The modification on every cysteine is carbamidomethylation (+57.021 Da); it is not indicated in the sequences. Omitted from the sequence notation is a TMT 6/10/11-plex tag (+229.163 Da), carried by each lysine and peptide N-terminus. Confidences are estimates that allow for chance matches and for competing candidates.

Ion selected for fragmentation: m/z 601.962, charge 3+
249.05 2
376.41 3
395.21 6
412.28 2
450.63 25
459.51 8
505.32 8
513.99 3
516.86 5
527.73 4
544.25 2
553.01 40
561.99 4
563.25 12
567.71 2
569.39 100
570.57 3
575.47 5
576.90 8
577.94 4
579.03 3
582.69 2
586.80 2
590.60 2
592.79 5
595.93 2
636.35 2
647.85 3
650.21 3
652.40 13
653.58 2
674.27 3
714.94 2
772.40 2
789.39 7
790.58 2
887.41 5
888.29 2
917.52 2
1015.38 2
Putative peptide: IS(ph)FDDQHFEK - 0.99
Formula: C73[13C]8H121N16[15N]2O26P
Explained intensity: 62%
Backbone bonds with an ion: 6 of 9
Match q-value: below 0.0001
Protein: Kinesin-like protein KIF1A (Kif1a, P33173)
Location: 911-920
Protein's organism: Mus musculus
Residues whose order the peaks leave open: I1-S2, F3-D4, Q6-H7
Explained peaks: y1 376.41 | y2 505.32 | y3 652.40 | y6²⁺ 516.86 | y8²⁺ 647.85 | b5 887.41 | b7²⁺ 576.90 | b8²⁺ 650.21 | b9²⁺ 714.94 | b2-H3PO4 412.28 | b7-H3PO4²⁺ 527.73 | y5-H2O²⁺ or y5-NH3²⁺ 450.63 | y5²⁺ or b6-H3PO4²⁺ 459.51 | precursor-H3PO4³⁺ 569.39 | y3 13C 653.58 | b5 13C 888.29

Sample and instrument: The sample analysed here came from Mus musculus. The sample: material: striatum; treatment: L-DOPA; extract: phosphopeptide enrichment (Fe-NTA). Enzyme: trypsin. How were the spectra acquired? On Orbitrap Fusion, using CID. Fragment tolerance: 0.5 m/z.